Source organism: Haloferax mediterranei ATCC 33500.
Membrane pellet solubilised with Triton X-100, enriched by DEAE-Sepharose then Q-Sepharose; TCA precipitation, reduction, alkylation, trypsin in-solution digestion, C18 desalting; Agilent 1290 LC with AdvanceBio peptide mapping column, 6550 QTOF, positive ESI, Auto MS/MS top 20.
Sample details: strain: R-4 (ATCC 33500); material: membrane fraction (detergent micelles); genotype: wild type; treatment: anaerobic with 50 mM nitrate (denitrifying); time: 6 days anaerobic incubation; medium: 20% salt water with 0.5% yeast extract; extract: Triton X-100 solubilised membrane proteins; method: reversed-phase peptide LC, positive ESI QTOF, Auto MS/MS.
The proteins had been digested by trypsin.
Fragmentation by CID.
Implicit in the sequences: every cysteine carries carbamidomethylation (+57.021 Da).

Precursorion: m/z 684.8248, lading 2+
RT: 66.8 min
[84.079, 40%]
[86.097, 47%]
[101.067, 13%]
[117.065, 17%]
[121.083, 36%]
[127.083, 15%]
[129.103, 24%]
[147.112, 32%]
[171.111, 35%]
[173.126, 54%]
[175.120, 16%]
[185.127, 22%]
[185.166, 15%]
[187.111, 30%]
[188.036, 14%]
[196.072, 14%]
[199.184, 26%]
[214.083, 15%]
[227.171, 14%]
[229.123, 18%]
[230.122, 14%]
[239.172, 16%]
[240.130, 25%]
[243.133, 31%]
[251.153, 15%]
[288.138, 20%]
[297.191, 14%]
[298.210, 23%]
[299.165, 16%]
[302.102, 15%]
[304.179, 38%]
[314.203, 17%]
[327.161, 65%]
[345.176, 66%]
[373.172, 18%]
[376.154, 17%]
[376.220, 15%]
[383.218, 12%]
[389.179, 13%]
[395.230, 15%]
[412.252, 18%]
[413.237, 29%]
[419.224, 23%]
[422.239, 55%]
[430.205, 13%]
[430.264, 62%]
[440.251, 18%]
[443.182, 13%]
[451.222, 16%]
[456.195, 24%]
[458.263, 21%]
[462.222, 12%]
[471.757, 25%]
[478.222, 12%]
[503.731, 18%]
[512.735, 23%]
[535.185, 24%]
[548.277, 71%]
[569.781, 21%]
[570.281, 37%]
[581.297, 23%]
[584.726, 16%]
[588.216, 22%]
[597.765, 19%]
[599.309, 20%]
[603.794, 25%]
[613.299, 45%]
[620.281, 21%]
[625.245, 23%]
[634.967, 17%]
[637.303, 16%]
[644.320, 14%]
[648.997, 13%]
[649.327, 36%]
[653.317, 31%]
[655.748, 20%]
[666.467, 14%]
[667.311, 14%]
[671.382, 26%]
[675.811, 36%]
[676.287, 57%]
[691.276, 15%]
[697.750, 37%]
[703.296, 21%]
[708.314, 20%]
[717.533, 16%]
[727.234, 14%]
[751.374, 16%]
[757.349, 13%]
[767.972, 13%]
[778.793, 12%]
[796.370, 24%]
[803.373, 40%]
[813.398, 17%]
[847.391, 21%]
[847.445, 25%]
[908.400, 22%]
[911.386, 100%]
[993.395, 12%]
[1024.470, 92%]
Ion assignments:
  911.386 y7
  1024.470 y8
  548.277 y4
  345.176 b4
  327.161 b4-H2O
  430.264 a5
  86.097 imm. L/I
  803.373 b8-H2O
  675.811 precursor-H2O^2
  649.327 y5
  603.794 y10-H2O^2
  796.370 y6
  456.195 y7^2
  512.735 y8^2
  847.391 y7-CH4SO
  458.263 b5
  503.731 y8-H2O^2
  440.251 b5-H2O
  376.154 internal-LDM(ox)
  117.065 a2
  314.203 internal-SLL
  175.120 y1
  451.222 y3
  214.083 b3-H2O
Possible sequences:
1) GSSLLDM(ox)TPFER (prob. 0.99)
PTMs: oxidation on M7
Molecular formula: C58H93N15O21S
Theoretical neutral mass: 1367.6391 Da
Share of listed intensity explained: 35%
Cleavages seen: 7 of 11
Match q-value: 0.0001
Protein match: DUF7973 domain-containing protein (HFX_1603, I3R4Z9)
Measured neutral mass: 1367.635 Da
Order not shown by the fragments: G1-L4, F10-E11